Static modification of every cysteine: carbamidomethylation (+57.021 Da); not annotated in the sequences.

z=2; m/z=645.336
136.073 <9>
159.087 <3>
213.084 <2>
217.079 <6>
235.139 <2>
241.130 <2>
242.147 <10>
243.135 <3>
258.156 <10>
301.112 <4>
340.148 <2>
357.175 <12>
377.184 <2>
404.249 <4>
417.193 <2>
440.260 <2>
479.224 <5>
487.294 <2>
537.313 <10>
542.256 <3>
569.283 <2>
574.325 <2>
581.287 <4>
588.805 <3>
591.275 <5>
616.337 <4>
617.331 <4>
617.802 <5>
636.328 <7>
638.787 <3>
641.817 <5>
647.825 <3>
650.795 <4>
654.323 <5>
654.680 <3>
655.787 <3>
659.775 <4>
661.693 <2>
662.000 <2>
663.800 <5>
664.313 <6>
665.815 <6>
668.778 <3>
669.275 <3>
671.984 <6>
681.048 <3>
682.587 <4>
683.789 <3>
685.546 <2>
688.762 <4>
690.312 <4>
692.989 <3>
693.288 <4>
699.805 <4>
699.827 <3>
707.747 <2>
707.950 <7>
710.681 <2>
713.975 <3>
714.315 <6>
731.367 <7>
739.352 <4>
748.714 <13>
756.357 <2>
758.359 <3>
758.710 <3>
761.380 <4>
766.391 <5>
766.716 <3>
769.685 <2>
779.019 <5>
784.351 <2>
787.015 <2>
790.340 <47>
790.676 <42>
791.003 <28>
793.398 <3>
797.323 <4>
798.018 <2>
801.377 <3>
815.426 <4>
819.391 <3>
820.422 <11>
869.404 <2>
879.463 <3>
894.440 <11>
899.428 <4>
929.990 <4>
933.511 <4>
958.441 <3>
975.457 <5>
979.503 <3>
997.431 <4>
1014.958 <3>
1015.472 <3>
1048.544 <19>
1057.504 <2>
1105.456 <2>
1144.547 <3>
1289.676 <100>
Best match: LQDIMDAVSGIK, probability 90%
Modified residues: none
Formula: C55H96N14O19S
Theoretical neutral mass: 1288.6697 Da
Matched intensity: 28%
Backbone bonds with an ion: 5 of 11
Neutral mass: 1288.657 Da
Stretches of unproven order: M5-V8, S9-K12
Peak identities: {"242.147": "b2", "340.148": "b3-17", "357.175": "b3", "404.249": "y4", "588.805": "y11(2+)", "636.328": "precursor-18(2+)", "820.422": "y8", "869.404": "b8-17", "933.511": "y9", "1048.544": "y10", "1289.676": "precursor"}

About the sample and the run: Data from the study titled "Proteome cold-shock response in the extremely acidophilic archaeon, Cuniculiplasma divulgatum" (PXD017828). Sample origin: Cuniculiplasma divulgatum. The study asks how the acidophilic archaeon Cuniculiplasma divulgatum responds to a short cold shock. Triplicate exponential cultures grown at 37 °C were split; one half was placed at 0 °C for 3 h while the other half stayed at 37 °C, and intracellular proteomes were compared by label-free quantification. Experimental condition: strain: S5 (JCM 30642T); material: cells; medium: modified DSMZ medium 88. Protease used: trypsin.